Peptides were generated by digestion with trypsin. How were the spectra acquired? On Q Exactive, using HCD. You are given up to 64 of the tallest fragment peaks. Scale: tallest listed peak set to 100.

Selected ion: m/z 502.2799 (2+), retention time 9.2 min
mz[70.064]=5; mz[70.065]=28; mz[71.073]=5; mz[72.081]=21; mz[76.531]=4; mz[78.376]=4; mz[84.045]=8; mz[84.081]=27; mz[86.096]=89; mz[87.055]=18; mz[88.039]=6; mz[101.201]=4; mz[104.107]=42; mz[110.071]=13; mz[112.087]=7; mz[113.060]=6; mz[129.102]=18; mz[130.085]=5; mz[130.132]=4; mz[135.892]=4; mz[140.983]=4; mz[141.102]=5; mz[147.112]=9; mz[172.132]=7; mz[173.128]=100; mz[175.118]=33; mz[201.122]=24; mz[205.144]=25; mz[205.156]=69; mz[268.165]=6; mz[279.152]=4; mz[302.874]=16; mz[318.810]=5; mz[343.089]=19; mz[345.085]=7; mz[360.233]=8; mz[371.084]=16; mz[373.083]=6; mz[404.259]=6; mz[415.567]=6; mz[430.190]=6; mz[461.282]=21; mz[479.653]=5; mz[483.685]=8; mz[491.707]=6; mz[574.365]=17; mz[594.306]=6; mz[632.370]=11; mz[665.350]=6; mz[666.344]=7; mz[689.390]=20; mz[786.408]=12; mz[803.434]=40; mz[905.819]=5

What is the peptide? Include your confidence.
SLNDITK[+57.0215]R, good

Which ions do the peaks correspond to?
173.128 (a2); 86.096 (immonium L/I); 803.434 (y6); 175.118 (y1); 201.122 (b2); 461.282 (y3); 689.390 (y5); 87.055 (immonium N); 574.365 (y4); 786.408 (y6-NH3); 360.233 (y2); 112.087 (immonium R-NH3); 430.190 (b4); 88.039 (immonium D)

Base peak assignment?
m/z: 173.128 | Ion: a2 | Description: the first 2 residues (SL), charge 1+, minus CO